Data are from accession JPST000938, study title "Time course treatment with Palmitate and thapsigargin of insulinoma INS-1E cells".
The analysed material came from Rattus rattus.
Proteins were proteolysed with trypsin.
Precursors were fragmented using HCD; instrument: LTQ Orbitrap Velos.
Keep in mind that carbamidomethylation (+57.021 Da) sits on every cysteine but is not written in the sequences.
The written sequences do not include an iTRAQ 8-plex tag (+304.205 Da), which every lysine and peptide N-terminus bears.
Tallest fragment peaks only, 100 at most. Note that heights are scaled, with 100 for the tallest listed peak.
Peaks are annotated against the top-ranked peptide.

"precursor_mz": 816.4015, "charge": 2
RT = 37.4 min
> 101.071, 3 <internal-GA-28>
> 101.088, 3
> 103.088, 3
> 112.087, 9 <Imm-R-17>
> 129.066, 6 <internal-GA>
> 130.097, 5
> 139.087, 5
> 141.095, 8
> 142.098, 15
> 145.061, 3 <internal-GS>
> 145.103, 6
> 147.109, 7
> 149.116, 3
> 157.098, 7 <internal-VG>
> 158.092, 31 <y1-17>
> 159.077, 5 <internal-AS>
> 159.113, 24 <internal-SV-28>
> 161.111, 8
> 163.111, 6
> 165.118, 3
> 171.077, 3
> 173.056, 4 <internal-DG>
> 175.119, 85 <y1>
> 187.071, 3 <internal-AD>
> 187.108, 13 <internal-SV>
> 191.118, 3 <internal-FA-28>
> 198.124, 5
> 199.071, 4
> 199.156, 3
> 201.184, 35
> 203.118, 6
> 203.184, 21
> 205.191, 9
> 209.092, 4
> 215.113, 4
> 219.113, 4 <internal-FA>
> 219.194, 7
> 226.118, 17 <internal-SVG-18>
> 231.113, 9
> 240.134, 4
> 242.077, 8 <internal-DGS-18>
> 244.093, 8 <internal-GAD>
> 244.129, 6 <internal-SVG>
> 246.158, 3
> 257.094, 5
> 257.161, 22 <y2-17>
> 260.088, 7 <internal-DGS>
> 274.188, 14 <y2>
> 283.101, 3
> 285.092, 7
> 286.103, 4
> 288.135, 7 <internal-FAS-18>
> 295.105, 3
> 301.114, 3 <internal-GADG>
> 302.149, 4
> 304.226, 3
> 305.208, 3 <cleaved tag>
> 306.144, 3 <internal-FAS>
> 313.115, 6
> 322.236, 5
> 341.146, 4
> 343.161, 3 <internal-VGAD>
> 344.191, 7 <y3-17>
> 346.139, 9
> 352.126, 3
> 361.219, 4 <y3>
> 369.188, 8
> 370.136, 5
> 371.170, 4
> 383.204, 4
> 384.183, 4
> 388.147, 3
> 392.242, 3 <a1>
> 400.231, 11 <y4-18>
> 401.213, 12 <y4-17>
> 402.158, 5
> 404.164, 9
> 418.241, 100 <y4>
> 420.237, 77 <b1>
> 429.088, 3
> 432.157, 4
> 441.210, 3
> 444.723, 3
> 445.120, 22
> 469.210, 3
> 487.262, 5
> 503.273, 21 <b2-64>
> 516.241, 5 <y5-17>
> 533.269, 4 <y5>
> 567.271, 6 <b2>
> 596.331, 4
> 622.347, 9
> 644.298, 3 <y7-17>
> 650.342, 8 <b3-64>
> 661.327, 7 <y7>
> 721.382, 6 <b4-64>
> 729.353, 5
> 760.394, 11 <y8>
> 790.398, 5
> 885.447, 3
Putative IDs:
1. DM(ox)FASVGADGSVR (confidence 0.99)
Mods: oxidation on M2
Formula: C61[13C]7H110N19[15N]O24S
Matched intensity: 62%
Protein match: DDB1- and CUL4-associated factor 7 (Dcaf7, A6HJZ8)
Precursor neutral mass: 1630.788 Da